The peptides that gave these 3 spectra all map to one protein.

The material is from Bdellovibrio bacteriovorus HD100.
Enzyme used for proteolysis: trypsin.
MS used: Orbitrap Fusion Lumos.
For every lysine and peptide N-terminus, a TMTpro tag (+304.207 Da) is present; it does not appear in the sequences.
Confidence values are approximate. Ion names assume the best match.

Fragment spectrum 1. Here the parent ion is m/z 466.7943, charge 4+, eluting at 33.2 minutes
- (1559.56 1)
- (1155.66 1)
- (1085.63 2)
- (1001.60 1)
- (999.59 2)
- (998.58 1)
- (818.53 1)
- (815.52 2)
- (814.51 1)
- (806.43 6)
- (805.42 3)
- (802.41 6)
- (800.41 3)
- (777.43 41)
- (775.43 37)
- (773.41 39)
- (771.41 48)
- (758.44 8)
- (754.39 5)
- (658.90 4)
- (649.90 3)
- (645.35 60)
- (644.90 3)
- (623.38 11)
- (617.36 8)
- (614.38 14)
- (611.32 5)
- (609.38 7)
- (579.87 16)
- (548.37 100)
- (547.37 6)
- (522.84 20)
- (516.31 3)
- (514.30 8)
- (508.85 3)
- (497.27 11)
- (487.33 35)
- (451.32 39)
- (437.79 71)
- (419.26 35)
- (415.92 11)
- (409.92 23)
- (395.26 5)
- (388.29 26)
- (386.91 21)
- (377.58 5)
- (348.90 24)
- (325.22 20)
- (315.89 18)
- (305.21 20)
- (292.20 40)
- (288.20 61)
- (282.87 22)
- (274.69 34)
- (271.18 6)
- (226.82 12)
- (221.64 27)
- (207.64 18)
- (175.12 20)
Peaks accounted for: 451.32 y1 +K; 548.37 y2 +P; 274.69 y2²⁺; 221.64 b1²⁺ +H; 437.79 b2²⁺ +K; 292.20 b2³⁺; 487.33 b3²⁺ +V; 325.22 b3³⁺; 522.84 b4²⁺ +A; 348.90 b4³⁺; 579.87 b5²⁺ +N; 386.91 b5³⁺; 623.38 b6²⁺ +S; 415.92 b6³⁺; 658.90 b7²⁺ +A; 614.38 b6-H2O²⁺; 649.90 b7-H2O²⁺; 305.21 cleaved tag
What it could be:
1. HKVANSAPK - secure

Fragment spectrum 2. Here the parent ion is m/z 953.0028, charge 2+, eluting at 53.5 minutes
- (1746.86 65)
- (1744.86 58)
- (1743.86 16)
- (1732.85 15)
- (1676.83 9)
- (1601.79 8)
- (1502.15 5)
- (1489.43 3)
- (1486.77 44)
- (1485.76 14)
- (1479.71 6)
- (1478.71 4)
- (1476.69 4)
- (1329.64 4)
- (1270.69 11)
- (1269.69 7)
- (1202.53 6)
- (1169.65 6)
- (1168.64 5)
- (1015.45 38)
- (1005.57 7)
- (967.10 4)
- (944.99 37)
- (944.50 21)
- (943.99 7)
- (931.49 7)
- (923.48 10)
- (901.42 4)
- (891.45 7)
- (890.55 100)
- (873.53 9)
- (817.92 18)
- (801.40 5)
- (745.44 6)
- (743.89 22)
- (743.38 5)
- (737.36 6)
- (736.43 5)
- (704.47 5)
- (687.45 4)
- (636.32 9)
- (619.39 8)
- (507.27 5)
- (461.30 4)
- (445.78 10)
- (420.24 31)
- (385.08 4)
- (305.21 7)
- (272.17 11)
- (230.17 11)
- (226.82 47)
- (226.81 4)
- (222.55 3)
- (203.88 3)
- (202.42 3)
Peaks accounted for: 272.17 y2 +PR; 704.47 y3 +K; 890.55 y4 +W; 1005.57 y5 +D; 1168.64 y6 +Y; 1269.69 y7 +T; 1485.76 y9 +SE; 743.38 y9²⁺; 420.24 b1 +D; 507.27 b2 +S; 636.32 b3 +E; 737.36 b4 +T; 1015.45 b6 +YD; 687.45 y3-NH3; 873.53 y4-NH3; 943.99 p-H2O²⁺; 944.50 p-NH3²⁺; 305.21 cleaved tag; 944.99 p-NH3²⁺ isotope; 1169.65 y6 isotope; 1270.69 y7 isotope
What it could be:
1. DSETYDWKPR - secure

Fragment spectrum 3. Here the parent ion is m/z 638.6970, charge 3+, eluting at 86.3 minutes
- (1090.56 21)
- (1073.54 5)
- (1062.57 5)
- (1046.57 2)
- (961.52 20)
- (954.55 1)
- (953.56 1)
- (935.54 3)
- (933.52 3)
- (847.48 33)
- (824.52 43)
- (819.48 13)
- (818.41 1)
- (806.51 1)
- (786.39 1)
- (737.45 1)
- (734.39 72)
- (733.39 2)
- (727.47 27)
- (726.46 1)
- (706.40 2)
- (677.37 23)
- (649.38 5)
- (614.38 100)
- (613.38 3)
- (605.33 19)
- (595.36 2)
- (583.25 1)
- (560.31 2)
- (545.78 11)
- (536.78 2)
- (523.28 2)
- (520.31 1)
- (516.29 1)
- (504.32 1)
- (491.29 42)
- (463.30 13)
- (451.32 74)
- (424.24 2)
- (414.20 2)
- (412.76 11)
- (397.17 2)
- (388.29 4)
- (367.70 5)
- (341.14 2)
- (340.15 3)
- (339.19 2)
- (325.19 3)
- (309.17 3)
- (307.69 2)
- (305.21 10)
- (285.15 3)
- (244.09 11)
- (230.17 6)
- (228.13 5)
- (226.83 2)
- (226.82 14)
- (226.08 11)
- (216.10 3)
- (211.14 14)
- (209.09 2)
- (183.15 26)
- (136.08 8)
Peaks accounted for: 451.32 y1 +K; 614.38 y2 +Y; 307.69 y2²⁺; 727.47 y3 +L; 824.52 y4 +P; 412.76 y4²⁺; 953.56 y5 +E; 491.29 b1 +W; 677.37 b2 +W; 734.39 b3 +G; 847.48 b4 +L; 961.52 b5 +N; 1090.56 b6 +E; 806.51 y4-H2O; 935.54 y5-H2O; 1073.54 b6-NH3; 463.30 a1; 649.38 a2; 706.40 a3; 819.48 a4; 933.52 a5; 1062.57 a6; 183.15 int(PL-CO); 211.14 int(PL); 216.10 int(NE-CO); 226.08 int(NE-H2O); 228.13 int(LN); 244.09 int(NE); 285.15 int(GLN); 341.14 int(NEP); 414.20 int(GLNE); 136.08 imm. Y; 305.21 cleaved tag
What it could be:
1. WWGLNEPLYK - secure

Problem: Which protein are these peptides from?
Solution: ABC-type Dipeptide transport protein, periplasmic (dppA, Q6MQU9).

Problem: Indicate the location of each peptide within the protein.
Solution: DSETYDWKPR (70-79), WWGLNEPLYK (213-222), HKVANSAPK (276-284).

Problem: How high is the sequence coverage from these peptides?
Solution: 29 of its 540 residues (5%).